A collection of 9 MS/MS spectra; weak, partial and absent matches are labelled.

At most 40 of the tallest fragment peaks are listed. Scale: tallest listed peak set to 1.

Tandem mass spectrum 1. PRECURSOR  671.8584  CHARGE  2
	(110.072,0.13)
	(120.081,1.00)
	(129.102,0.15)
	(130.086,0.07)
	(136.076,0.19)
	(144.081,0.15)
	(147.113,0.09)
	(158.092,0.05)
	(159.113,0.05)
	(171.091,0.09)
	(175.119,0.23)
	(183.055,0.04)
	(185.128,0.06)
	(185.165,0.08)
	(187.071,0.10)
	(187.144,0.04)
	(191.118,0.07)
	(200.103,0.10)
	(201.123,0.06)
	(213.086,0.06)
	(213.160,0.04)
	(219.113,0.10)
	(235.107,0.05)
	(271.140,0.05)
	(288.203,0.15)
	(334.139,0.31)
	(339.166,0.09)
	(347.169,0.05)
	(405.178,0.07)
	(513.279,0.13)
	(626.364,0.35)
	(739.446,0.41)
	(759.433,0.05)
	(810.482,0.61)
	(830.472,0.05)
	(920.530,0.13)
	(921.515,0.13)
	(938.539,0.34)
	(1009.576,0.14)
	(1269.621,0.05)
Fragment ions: 120.081 -> imm F, 158.092 -> y1-NH3, 175.119 -> y1, 185.128 -> int. AI, 187.071 -> b2, 191.118 -> int. FA-CO, 200.103 -> int. AQ, 219.113 -> int. FA, 271.140 -> int. AQA, 288.203 -> y2, 334.139 -> b3, 339.166 -> int. LD(-h2o)AG, 347.169 -> int. FAQ, 405.178 -> b4, 513.279 -> y5, 626.364 -> y6, 739.446 -> y7, 810.482 -> y8, 920.530 -> y9-H2O, 921.515 -> y9-NH3, 938.539 -> y9, 1009.576 -> y10
Likeliest peptide: ADFAQAILD(-h2o)AGLR
Estimated probability: 85%
Not ruled out: something unlisted (confidence 15%)
Error: -1.4 ppm; Intensity explained: 77%; Bond coverage: 9 of 12; Precursor neutral mass: 1341.702 Da

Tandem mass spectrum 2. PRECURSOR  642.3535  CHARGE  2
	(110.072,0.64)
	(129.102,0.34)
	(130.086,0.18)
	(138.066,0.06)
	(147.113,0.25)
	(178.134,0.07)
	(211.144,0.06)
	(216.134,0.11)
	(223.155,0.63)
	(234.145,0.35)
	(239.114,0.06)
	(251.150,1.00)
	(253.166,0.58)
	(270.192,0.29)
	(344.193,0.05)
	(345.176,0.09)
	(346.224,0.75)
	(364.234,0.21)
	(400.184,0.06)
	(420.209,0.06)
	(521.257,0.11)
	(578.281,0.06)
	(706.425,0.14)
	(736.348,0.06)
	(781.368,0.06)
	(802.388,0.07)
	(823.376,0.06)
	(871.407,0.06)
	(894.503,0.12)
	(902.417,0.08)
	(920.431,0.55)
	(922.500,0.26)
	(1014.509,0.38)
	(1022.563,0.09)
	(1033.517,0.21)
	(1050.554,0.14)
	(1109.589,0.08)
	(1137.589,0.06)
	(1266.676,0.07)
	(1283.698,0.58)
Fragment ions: 129.102 -> y1-H2O, 130.086 -> y1-NH3, 147.113 -> y1, 216.134 -> y2-H2O, 234.145 -> y2, 253.166 -> b2-NH3, 270.192 -> b2, 344.193 -> y3-H2O, 345.176 -> y3-NH3, 578.281 -> y5, 706.425 -> b6, 802.388 -> y7-H2O, 894.503 -> a8, 922.500 -> b8, 1014.509 -> y9, 1022.563 -> a9, 1050.554 -> b9, 1109.589 -> a10, 1137.589 -> b10, 1283.698 -> precursor
Likeliest peptide: IRPPLESEQSK
Estimated probability: 99%
Not ruled out: nothing close
Error: +3.4 ppm; Intensity explained: 46%; Bond coverage: 5 of 10; Precursor neutral mass: 1282.692 Da

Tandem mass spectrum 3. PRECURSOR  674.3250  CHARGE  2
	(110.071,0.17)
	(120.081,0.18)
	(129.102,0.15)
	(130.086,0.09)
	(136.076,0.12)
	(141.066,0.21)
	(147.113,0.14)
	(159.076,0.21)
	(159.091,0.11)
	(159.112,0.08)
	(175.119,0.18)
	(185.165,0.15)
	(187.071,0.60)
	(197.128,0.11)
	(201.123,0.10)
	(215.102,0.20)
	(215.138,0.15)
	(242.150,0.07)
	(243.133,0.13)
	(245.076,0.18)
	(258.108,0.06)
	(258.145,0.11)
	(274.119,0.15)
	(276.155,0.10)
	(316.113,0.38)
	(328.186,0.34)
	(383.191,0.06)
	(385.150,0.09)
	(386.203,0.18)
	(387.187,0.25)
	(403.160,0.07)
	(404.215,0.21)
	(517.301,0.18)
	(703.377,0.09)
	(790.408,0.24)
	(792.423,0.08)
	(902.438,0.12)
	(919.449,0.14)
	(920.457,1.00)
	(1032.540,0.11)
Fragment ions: 129.102 -> y1-H2O, 130.086 -> y1-NH3, 147.113 -> y1, 159.076 -> a2, 159.091 -> imm W, 187.071 -> b2, 215.138 -> int. EL-CO, 242.150 -> int. IQ, 243.133 -> int. EL, 245.076 -> int. DE, 258.108 -> int. QE, 258.145 -> y2-H2O, 274.119 -> int. SW, 276.155 -> y2, 316.113 -> b3, 385.150 -> int. ESW-H2O, 386.203 -> y3-H2O, 387.187 -> y3-NH3, 403.160 -> int. ESW, 404.215 -> y3, 517.301 -> y4, 703.377 -> y5, 790.408 -> y6, 919.449 -> y7, 1032.540 -> y8
Likeliest peptide: ADELESWIQEK
Estimated probability: 99%
Not ruled out: nothing close
Error: +0.0 ppm; Intensity explained: 57%; Bond coverage: 9 of 10; Precursor neutral mass: 1346.635 Da; Specificity: one end was not made by the enzyme

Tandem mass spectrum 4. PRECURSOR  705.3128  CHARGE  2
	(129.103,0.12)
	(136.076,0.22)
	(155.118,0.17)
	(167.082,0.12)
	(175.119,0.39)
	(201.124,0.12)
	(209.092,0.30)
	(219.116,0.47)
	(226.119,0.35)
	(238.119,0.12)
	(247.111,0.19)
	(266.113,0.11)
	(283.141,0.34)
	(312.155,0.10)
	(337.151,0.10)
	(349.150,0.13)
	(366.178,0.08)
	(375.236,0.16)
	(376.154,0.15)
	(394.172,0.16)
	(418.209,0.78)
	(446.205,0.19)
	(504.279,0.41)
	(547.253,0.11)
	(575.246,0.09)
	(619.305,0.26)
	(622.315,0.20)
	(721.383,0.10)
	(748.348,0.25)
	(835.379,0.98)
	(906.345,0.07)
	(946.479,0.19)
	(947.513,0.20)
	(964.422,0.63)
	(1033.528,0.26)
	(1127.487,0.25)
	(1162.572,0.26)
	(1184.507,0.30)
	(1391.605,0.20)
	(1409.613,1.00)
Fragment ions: 136.076 -> imm Y, 175.119 -> y1, 201.124 -> int. TV, 209.092 -> b2-NH3, 226.119 -> b2, 266.113 -> b3-NH3, 283.141 -> b3, 375.236 -> y3, 418.209 -> a4, 446.205 -> b4, 504.279 -> y4, 547.253 -> a5, 575.246 -> b5, 619.305 -> y5, 748.348 -> y6, 835.379 -> y7, 906.345 -> b8, 964.422 -> y8, 1127.487 -> y9, 1184.507 -> y10, 1409.613 -> precursor
Likeliest peptide: KN(-nh3)GYESEDETVR
Estimated probability: 75%
Not ruled out: something unlisted (confidence 25%)
Precursor neutral mass: 1408.611 Da

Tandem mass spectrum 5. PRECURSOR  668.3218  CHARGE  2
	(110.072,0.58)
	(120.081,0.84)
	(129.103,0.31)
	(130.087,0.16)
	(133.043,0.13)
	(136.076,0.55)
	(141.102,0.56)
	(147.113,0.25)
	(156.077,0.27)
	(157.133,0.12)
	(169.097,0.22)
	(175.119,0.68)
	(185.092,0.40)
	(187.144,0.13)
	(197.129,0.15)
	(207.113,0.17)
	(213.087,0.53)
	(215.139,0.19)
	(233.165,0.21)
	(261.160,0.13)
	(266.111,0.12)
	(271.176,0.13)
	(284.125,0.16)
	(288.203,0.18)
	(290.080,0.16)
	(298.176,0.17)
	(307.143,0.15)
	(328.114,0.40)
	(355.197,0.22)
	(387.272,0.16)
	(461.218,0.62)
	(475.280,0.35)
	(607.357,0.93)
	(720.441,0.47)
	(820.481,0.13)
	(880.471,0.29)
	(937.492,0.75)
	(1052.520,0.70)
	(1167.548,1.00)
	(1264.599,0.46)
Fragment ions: 133.043 -> imm C(cam), 136.076 -> imm Y, 141.102 -> a2, 169.097 -> b2, 175.119 -> y1, 185.092 -> int. PD-CO, 213.087 -> int. PD, 266.111 -> b3-H2O, 271.176 -> y2-NH3, 284.125 -> b3, 288.203 -> y2, 328.114 -> int. PDN(deam), 387.272 -> y3, 607.357 -> y5, 720.441 -> y6, 880.471 -> y7, 937.492 -> y8, 1052.520 -> y9, 1167.548 -> y10, 1264.599 -> y11
Likeliest peptide: APDN(deam)GC(cam)IGYVIR
Estimated probability: 99%
Not ruled out: nothing close
Error: +0.1 ppm; Intensity explained: 62%; Bond coverage: 10 of 11; Precursor neutral mass: 1334.629 Da

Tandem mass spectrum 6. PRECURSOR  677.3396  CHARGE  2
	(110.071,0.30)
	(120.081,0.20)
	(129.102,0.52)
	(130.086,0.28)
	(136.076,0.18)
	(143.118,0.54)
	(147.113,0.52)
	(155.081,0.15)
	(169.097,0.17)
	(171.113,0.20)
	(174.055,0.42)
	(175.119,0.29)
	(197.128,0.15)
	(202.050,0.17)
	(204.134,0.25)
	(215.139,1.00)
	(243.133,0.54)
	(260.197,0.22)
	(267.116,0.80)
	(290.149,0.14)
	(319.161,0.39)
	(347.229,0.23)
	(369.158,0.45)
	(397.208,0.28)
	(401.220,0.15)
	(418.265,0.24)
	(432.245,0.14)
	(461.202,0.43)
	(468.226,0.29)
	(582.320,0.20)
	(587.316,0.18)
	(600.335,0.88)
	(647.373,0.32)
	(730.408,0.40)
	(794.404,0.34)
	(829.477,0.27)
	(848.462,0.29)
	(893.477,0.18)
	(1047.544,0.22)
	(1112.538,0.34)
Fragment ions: 129.102 -> y1-H2O, 130.086 -> y1-NH3, 147.113 -> y1, 215.139 -> a2, 243.133 -> b2, 260.197 -> y2, 347.229 -> y3, 418.265 -> y4, 461.202 -> b3, 647.373 -> y6, 730.408 -> y7-CH4SO, 794.404 -> y7, 829.477 -> y8-CH4SO, 893.477 -> y8, 1047.544 -> y9-CH4SO
Likeliest peptide: LEW(diox)VM(ox)TQASLK
Estimated probability: 90%
Not ruled out: nothing close
Error: +0.0 ppm; Intensity explained: 43%; Bond coverage: 8 of 10; Precursor neutral mass: 1352.665 Da

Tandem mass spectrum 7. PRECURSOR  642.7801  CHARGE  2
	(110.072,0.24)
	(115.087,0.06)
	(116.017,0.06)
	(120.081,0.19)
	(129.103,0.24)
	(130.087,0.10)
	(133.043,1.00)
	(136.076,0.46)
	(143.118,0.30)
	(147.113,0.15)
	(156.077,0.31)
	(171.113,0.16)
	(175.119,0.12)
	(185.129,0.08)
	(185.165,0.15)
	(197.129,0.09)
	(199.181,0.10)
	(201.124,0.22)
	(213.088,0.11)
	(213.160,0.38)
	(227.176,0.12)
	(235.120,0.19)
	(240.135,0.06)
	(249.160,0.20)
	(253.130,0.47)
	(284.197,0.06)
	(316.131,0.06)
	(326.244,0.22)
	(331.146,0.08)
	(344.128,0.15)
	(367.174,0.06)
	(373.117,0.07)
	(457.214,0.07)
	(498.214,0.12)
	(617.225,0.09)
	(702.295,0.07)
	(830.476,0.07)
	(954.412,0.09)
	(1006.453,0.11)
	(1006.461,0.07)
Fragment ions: 110.072 -> imm H, 133.043 -> imm C(cam), 143.118 -> a2, 156.077 -> y1, 171.113 -> b2, 235.120 -> y2-H2O, 253.130 -> y2, 331.146 -> b3, 344.128 -> int. PDM, 367.174 -> y3, 373.117 -> int. C(cam)PD, 457.214 -> int. PDMI, 498.214 -> y4, 702.295 -> int. PDMIMN, 954.412 -> y8
Likeliest peptide: GIC(cam)PDMIMNPH
Estimated probability: 99%
Not ruled out: nothing close
Error: -0.3 ppm; Intensity explained: 49%; Bond coverage: 6 of 10; Precursor neutral mass: 1283.546 Da; Specificity: one end was not made by the enzyme

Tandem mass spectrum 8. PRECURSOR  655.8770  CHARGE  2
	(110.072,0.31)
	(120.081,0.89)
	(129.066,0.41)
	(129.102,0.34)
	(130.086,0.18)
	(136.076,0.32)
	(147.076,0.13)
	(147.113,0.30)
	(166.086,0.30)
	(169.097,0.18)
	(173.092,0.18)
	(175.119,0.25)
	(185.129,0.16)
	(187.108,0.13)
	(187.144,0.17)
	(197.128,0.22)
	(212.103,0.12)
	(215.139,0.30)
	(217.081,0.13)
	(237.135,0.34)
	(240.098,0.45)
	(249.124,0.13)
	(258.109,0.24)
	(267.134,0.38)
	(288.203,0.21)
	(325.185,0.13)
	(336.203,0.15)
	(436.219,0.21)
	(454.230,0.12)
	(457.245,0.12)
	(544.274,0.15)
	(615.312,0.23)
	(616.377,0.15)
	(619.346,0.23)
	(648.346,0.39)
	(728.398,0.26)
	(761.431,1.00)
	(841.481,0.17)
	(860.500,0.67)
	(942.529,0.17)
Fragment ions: 110.072 -> imm H, 120.081 -> imm F, 166.086 -> y1, 169.097 -> int. VS-H2O, 173.092 -> int. AT, 185.129 -> int. LA, 187.108 -> int. VS, 237.135 -> b2, 249.124 -> y2-H2O, 267.134 -> y2, 336.203 -> b3, 648.346 -> b6, 761.431 -> b7, 860.500 -> b8
Likeliest peptide: VHVSPQLVLATF
Estimated probability: 99%
Not ruled out: nothing close
Error: +0.0 ppm; Intensity explained: 48%; Bond coverage: 7 of 11; Precursor neutral mass: 1309.739 Da; Specificity: one end was not made by the enzyme

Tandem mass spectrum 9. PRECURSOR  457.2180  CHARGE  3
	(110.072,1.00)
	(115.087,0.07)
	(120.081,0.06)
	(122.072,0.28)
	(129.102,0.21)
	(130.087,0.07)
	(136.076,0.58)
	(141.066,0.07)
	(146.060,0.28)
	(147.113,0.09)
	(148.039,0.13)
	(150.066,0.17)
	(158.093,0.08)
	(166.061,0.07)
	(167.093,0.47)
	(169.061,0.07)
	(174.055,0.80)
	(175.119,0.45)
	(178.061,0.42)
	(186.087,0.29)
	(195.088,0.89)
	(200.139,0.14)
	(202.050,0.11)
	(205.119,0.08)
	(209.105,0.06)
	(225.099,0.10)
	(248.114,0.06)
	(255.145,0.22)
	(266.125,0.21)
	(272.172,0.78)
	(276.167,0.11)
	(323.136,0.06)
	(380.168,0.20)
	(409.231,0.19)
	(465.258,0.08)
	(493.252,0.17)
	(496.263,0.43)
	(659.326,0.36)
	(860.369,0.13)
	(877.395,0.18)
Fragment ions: 110.072 -> imm H, 136.076 -> imm Y, 158.093 -> y1-NH3, 167.093 -> a2, 175.119 -> y1, 186.087 -> int. AN, 195.088 -> b2, 205.119 -> y3++, 209.105 -> int. HA, 225.099 -> int. SH, 248.114 -> b3-H2O, 255.145 -> y2-NH3, 266.125 -> b3, 272.172 -> y2, 380.168 -> b4, 409.231 -> y3, 465.258 -> a5, 493.252 -> b5, 496.263 -> y4, 659.326 -> y5, 860.369 -> y6-NH3, 877.395 -> y6
Likeliest peptide: GHANIW(diox)YSHPR
Estimated probability: 90%
Not ruled out: nothing close
Error: -0.1 ppm; Intensity explained: 69%; Bond coverage: 9 of 10; Precursor neutral mass: 1368.632 Da

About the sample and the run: The study covers Spodoptera frugiperda and Trichoplusia ni. The protease here was trypsin. Multiply charged fragments may be listed at their singly charged m/z, since the data were charge-deconvoluted.